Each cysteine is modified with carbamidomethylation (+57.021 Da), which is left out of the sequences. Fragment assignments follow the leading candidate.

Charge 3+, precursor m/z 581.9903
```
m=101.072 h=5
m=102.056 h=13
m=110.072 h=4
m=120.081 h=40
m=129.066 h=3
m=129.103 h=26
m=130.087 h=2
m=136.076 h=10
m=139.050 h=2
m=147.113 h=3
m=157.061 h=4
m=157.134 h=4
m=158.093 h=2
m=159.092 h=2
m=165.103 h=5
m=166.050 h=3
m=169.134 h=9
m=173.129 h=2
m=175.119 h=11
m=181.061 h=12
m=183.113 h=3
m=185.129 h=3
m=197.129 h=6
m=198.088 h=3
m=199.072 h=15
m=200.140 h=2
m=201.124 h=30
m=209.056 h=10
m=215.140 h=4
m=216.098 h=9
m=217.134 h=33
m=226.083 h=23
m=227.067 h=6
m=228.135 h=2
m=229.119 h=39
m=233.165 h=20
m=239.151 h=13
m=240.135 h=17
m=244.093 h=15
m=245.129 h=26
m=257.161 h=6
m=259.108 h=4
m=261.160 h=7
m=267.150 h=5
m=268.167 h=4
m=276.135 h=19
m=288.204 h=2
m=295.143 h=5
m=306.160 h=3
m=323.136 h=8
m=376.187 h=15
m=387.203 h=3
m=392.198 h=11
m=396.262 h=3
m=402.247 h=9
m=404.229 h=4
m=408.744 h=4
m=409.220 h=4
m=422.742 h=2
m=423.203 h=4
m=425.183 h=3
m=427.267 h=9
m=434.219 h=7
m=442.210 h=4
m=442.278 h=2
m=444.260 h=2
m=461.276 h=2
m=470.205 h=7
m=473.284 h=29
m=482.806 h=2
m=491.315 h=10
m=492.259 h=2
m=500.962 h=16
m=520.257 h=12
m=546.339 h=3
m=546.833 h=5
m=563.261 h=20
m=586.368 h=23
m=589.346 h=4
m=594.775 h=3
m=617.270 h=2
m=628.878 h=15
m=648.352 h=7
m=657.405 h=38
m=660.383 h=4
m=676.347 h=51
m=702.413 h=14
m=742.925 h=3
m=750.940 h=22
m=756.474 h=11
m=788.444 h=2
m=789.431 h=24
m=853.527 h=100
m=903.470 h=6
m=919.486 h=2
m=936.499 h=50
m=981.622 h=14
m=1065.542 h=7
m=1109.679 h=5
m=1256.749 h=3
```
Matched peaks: [(175.12, "y1"), (288.20, "y2"), (402.25, "y3"), (473.28, "y4"), (586.37, "y5"), (657.41, "y6"), (756.47, "y7"), (853.53, "y8"), (427.27, "y8++"), (981.62, "y9"), (491.32, "y9++"), (1109.68, "y10"), (1256.75, "y11"), (628.88, "y11++"), (702.41, "y12++"), (750.94, "y13++"), (500.96, "y13+++"), (244.09, "b2"), (158.09, "y1-NH3"), (482.81, "y9-NH3++"), (546.83, "y10-NH3++"), (226.08, "b2-H2O"), (227.07, "b2-NH3"), (323.14, "b3-H2O"), (470.21, "b4-H2O"), (617.27, "b5-H2O"), (102.06, "a1"), (216.10, "a2"), (157.13, "int AL-CO"), (169.13, "int PV-CO"), (185.13, "int AL"), (197.13, "int PV"), (200.14, "int NL-CO"), (217.13, "int PF-CO"), (228.14, "int NL"), (245.13, "int PF"), (257.16, "int QK"), (267.15, "int FF-CO"), (268.17, "int PVA"), (276.14, "int FQ"), (295.14, "int FF"), (392.20, "int PFF"), (396.26, "int KPVA"), (404.23, "int FQK"), (423.20, "int FFQ"), (520.26, "int PFFQ"), (648.35, "int PFFQK"), (101.07, "imm Q"), (120.08, "imm F")]
Ranking:
- ENPFFQKPVALANLR | very strong, 99%
Modified residues: none | Formula: C81H126N22O21 | Calculated monoisotopic mass: 1742.9468 Da | Cleavages seen: 13 of 14 | Protein match: Caspase recruitment domain-containing protein 6 (CARD6, Q9BX69) | Protein positions: 519-533 | Protein's organism: Homo sapiens | Residues the ladder does not order: E1-N2

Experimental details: Taxon: Homo sapiens. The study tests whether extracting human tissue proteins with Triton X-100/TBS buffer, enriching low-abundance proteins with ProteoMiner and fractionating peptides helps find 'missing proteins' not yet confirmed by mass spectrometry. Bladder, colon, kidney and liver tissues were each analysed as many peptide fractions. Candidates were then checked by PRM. Experimental condition: material: bladder tissue; method: LC-MS/MS, Q Exactive HF. The enzyme used for digestion was trypsin. Acquired with HCD fragmentation.